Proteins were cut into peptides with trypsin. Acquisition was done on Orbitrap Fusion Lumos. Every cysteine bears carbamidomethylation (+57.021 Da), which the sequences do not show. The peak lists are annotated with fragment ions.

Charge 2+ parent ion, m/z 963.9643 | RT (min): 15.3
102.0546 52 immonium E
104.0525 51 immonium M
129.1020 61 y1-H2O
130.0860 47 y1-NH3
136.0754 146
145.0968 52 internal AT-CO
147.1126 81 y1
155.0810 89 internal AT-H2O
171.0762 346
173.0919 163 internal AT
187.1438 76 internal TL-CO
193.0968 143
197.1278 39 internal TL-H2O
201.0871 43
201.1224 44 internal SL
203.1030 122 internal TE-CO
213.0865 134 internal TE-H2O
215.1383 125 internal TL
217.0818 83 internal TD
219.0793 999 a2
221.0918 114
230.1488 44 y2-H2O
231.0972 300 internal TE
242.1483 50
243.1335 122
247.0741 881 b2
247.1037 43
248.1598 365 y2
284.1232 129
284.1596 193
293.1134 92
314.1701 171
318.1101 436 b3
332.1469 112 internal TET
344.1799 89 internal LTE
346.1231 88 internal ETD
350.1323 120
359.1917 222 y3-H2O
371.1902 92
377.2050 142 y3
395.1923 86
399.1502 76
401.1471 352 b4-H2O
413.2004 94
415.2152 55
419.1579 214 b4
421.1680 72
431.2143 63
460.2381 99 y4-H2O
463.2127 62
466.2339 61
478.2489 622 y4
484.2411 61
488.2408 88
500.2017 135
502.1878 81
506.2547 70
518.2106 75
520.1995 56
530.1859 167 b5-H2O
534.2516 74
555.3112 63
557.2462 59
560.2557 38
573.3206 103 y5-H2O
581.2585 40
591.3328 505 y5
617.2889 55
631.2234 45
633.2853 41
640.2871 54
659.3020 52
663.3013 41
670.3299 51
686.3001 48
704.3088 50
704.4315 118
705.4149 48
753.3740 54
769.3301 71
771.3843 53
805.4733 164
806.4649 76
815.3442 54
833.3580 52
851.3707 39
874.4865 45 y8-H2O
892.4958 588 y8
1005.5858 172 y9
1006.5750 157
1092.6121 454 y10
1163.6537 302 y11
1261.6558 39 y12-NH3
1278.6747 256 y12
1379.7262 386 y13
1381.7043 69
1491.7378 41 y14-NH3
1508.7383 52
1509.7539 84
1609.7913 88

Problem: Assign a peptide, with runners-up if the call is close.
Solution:
  DMATETDASLSTLLTETK, probability 99%

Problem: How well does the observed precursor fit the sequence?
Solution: We calculate m/z 963.9643, so the error is 0.0 ppm.

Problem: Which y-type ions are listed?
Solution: y1, y2, y3, y4, y5, y8, y9, y10, y11, y12 and y13.

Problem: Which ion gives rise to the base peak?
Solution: Identity of m/z 219.0793: a2 - the first 2 residues (DM), charge 1+, minus CO.